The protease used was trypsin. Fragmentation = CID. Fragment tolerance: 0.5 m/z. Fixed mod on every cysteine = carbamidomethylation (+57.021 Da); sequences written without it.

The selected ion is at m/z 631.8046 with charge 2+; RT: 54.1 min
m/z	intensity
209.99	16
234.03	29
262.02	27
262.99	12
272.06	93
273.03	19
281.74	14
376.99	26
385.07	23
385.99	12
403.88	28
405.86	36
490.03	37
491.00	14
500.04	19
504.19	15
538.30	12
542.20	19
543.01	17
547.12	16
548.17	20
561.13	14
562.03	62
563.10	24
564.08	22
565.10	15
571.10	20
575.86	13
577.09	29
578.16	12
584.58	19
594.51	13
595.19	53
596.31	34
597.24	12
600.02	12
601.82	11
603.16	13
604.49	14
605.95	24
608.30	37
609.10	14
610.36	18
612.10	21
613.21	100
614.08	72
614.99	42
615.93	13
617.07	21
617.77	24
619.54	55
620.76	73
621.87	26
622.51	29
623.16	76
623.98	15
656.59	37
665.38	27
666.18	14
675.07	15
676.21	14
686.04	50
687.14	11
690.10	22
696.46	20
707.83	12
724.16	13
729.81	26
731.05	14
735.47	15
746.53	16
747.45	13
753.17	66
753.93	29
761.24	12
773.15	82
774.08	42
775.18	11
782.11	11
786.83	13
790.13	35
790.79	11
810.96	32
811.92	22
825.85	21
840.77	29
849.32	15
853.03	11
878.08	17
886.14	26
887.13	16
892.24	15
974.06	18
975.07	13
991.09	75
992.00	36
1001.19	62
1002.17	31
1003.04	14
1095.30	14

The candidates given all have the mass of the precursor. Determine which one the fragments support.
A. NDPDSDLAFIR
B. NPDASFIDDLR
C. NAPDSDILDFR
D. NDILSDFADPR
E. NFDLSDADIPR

Option E. Per candidate, the matched b and y ions number 2 for A, 1 for B, 2 for C, 4 for D and 14 for E.

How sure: 0.99
Peak identities:
mz,ion
234.03,a2
262.02,b2
272.06,y2
376.99,b3
385.07,y3
490.03,b4
491.00,b4 isotope
500.04,y4
571.10,y5
577.09,b5
578.16,b5 isotope
622.51,precursor-H2O++
675.07,b6-NH3
686.04,y6
687.14,y6 isotope
773.15,y7
774.08,y7 isotope
878.08,b8
886.14,y8
887.13,y8 isotope
991.09,b9
992.00,b9 isotope
1001.19,y9
1002.17,y9 isotope